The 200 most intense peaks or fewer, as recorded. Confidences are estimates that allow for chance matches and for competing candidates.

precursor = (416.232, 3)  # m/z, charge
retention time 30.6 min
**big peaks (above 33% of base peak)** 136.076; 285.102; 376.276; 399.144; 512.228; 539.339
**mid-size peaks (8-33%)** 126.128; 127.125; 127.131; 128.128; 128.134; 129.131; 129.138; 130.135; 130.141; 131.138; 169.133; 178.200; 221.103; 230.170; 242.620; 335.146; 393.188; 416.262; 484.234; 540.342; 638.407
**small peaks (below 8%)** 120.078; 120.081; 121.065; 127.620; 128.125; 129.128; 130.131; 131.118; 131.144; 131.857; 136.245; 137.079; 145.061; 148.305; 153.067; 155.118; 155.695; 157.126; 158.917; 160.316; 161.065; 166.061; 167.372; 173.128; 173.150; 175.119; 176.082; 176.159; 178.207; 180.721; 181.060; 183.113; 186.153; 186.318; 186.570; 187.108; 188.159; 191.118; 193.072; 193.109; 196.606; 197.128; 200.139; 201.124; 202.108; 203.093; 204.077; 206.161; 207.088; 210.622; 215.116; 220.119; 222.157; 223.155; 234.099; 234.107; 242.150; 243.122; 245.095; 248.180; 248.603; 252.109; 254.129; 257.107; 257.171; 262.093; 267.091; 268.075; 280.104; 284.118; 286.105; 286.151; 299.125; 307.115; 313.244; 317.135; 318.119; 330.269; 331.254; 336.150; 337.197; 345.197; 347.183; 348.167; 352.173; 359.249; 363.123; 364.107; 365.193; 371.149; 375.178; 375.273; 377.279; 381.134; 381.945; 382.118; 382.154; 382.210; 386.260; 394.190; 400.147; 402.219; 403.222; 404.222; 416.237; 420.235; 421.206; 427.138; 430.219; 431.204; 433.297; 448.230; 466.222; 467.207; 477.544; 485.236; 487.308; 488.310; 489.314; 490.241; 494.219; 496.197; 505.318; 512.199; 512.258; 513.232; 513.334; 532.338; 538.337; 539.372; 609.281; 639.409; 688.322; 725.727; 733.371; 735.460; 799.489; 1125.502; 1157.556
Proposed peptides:
- M[+15.9949]HNIPVYK[+229.1629] [0.90]
- MH[+15.9949]NIPVYK[+229.1629] [0.10]
The site of the modification is ambiguous.
PTMs: oxidation on M1 and a TMT 6/10/11-plex tag on K8
Explained intensity: 76%
Cleavages seen: 6 of 7
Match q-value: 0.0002
Protein match: Large ribosomal subunit protein mL49 (Mrpl49, Q9CQ40)
Location: 91-98
Protein's organism: Mus musculus
Observed mass: 1245.674 Da
Residues whose order the peaks leave open: M1-H2
Ions assigned (best match):
| m/z | ion |
|---|---|
| 539.339 | y2 |
| 376.276 | y1 |
| 399.144 | b3 |
| 512.228 | b4 |
| 285.102 | b2 |
| 136.076 | immonium Y |
| 484.234 | a4 |
| 126.128 | tag reporter |
| 230.170 | cleaved tag |
| 128.128 | tag reporter |
| 221.103 | b2-CH4SO |
| 129.138 | tag reporter |
| 130.135 | tag reporter |
| 129.131 | tag reporter |
| 130.141 | tag reporter |
| 335.146 | b3-CH4SO |
| 128.134 | tag reporter |
| 127.131 | tag reporter |
| 131.138 | tag reporter |
| 169.133 | internal PV-CO |
| 127.125 | tag reporter |
| 540.342 | y2 isotope |
| 638.407 | y3 |
| 513.232 | b4 isotope |
| 448.230 | b4-CH4SO |
| 381.134 | b3-H2O |
| 377.279 | y1 isotope |
| 252.109 | internal HN |
| 400.147 | b3 isotope |
| 485.236 | a4 isotope |
| 382.118 | b3-NH3 |
| 494.219 | b4-H2O |
| 197.128 | internal PV |
| 267.091 | b2-H2O |
| 286.105 | b2 isotope |
| 359.249 | y1-NH3 |
| 257.107 | a2 |
| 365.193 | internal HNI |
| 639.409 | y3 isotope |
| 137.079 | immonium Y isotope |
| 371.149 | a3 |
| 129.128 | tag reporter |
| 735.460 | y4 |
| 130.131 | tag reporter |
| 336.150 | b3-CH4SO isotope |
| 609.281 | b5 |
| 131.144 | tag reporter |
| 128.125 | tag reporter |

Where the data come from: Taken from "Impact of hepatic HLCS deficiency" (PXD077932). Species: Mus musculus. Recorded for this sample: run type: fraction series; material: liver; genotype: Hlcs floxed; time: 24 h fasted; tmt mix: eGFP-injected control and iCre-injected Hlcs liver knockout; fraction: 18. Proteolysis: trypsin. Peptides were fragmented with HCD and the spectra were recorded on Orbitrap Fusion Lumos.